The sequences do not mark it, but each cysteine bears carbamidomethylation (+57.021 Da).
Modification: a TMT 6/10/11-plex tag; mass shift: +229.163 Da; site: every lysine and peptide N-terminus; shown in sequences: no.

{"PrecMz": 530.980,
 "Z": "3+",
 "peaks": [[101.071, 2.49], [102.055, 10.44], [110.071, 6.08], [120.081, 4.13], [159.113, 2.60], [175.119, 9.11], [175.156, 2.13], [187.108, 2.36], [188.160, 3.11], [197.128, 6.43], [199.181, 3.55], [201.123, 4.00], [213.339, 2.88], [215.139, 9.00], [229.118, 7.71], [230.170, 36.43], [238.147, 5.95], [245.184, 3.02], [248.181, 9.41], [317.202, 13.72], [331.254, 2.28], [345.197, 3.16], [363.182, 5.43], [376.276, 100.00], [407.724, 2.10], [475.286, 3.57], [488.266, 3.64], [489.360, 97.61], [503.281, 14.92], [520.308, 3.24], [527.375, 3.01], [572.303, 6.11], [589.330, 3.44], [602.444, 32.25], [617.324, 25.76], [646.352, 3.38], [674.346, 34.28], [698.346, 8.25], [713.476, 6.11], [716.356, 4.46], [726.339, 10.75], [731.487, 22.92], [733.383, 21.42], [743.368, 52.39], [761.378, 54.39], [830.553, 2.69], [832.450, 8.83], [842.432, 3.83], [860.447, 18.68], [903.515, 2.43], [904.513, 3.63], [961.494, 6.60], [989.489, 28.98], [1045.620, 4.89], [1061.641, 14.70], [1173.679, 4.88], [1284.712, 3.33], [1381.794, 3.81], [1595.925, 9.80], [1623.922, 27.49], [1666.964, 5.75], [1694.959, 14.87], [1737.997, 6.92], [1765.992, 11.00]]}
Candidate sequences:
1. SWNGSVEILK (99%)
Calculated mass: 1589.9183 Da
Protein's organism: Homo sapiens
Neutral mass: 1589.918 Da
Annotated peaks:
- imm E, 102.055
- int. SV-CO, 159.113
- int. SV, 187.108
- int. VE-CO, 201.123
- int. VE, 229.118
- intact tag, 230.170
- y2++, 245.184
- b1, 317.202
- y1, 376.276
- a2, 475.286
- y2, 489.360
- b2, 503.281
- a3, 589.330
- y3, 602.444
- b3, 617.324
- a4, 646.352
- b4, 674.346
- y4-H2O, 713.476
- y4, 731.487
- a5, 733.383
- b5-H2O, 743.368
- b5, 761.378
- y5, 830.553
- a6, 832.450
- b6-H2O, 842.432
- b6, 860.447
- a7, 961.494
- b7, 989.489

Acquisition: Sample source (organism): Homo sapiens. Experimental condition: material: esophageal biopsy; multiplexed: Barrett's esophagus, paired adjacent normal and non-Barrett's control biopsies. Enzyme: trypsin. Measurements were performed with Q Exactive HF-X as the instrument. Fragment peaks have been charge-reduced to 1+ wherever their charge could be determined.